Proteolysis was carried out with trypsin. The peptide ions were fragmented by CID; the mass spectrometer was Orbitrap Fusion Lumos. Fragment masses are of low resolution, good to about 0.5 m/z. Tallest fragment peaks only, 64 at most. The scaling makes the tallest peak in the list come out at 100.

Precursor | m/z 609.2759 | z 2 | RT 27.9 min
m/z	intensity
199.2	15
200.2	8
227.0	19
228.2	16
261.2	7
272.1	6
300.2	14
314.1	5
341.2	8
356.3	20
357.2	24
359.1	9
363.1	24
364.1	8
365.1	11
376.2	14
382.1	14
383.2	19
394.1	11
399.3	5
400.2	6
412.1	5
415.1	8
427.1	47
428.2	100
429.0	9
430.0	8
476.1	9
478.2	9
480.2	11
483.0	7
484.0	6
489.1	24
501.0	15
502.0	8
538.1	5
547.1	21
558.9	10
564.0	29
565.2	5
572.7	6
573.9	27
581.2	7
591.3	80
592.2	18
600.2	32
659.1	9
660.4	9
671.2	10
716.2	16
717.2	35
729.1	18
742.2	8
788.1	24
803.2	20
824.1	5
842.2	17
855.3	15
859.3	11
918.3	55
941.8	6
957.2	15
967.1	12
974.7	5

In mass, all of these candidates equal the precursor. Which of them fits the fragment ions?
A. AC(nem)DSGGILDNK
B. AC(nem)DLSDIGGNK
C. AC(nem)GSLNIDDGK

A = AC(nem)DSGGILDNK. Totals of matched b and y ions: 16 for A, 7 for B and 6 for C.

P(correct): 0.99
Fragment matches:
y2 +NK 261.2
y3 +D 376.2
y4 +L 489.1
y6 +GI 659.1
y7 +G 716.2
y8 +S 803.2
y9 +D 918.3
y10(2+) +C(nem) 573.9
b3 +AC(nem)D 415.1
b4 +S 502.0
b5 +G 558.9
b7 +GI 729.1
b8 +L 842.2
b9 +D 957.2
b8-18 824.1
y3-17 or y7(2+) 359.1
prec-18(2+) 600.2